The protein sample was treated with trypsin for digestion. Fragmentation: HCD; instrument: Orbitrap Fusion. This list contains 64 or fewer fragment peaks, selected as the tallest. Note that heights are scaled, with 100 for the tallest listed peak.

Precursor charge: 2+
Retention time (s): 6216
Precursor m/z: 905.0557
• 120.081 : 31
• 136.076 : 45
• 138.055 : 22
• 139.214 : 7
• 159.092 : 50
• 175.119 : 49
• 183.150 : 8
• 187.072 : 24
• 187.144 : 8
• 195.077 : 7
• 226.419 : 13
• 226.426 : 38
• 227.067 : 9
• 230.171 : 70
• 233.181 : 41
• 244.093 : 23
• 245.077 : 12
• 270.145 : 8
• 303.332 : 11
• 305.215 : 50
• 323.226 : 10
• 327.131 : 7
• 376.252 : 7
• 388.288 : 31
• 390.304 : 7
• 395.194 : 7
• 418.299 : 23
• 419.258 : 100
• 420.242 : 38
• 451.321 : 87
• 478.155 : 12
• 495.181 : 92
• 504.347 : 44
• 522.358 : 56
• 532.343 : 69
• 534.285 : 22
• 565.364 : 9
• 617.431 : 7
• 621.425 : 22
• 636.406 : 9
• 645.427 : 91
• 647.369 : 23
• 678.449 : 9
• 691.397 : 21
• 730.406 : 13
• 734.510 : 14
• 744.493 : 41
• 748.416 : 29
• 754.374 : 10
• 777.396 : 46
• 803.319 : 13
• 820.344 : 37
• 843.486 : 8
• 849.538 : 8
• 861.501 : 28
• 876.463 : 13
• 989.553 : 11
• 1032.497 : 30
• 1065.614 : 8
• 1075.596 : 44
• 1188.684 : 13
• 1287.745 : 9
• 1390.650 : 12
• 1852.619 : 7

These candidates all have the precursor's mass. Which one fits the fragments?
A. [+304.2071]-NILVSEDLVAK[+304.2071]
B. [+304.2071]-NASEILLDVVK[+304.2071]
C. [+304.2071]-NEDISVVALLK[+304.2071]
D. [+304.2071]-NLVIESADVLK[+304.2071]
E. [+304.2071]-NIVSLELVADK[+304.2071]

[+304.2071]-NILVSEDLVAK[+304.2071] (A). Matched b and y ions: 13 for A, 2 for B, 2 for C, 6 for D and 4 for E.

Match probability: 0.99
Assigned peaks:
- intact tag, 305.215
- b1, 419.258
- y1, 451.321
- a2, 504.347
- y2, 522.358
- b2, 532.343
- a3, 617.431
- y3, 621.425
- b3, 645.427
- y4, 734.510
- b4, 744.493
- y5, 849.538
- y7, 1065.614
- b7, 1075.596
- b8, 1188.684
- b9, 1287.745